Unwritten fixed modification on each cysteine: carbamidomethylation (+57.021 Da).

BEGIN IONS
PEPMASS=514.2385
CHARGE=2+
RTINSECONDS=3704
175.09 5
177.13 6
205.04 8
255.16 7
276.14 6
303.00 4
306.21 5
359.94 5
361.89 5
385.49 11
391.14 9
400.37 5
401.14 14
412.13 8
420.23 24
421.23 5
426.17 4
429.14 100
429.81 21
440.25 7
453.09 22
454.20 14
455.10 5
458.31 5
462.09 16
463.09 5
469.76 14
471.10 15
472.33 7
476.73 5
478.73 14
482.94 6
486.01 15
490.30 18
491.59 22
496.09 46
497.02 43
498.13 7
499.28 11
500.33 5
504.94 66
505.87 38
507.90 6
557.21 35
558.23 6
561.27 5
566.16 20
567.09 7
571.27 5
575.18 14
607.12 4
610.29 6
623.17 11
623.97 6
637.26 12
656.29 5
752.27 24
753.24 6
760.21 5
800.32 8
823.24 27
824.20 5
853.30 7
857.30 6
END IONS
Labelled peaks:
- 175.09: y(1)
- 177.13: a(2)
- 205.04: b(2)
- 276.14: b(3)
- 306.21: y(2)
- 391.14: b(4)
- 412.13: y(7)^2
- 453.09: y(3)
- 462.09: b(5)
- 463.09: b(5) iso1
- 504.94: prec-H2O^2
- 557.21: b(6)-H2O
- 558.23: b(6)-H2O iso1
- 566.16: y(4)
- 567.09: y(4) iso1
- 575.18: b(6)
- 637.26: y(5)
- 752.27: y(6)
- 753.24: y(6) iso1
- 823.24: y(7)
- 824.20: y(7) iso1
- 853.30: b(8)
Proposed sequence: GFADAIM[Oxidation]MR
Confidence: likely, 75%
Other candidates: GFADAIMM[Oxidation]R, long shot, 20%
The doubt is over which residue is modified.
Protein match: Cytochrome bo(3) ubiquinol oxidase subunit 1 (cyoB, P0ABJ0); Species: Escherichia coli

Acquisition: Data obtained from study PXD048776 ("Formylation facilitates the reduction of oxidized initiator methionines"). Organism(s): Escherichia coli. The peptides result from digestion with trypsin. Precursor fragmentation: CID. Fragment tolerance: 0.5 m/z.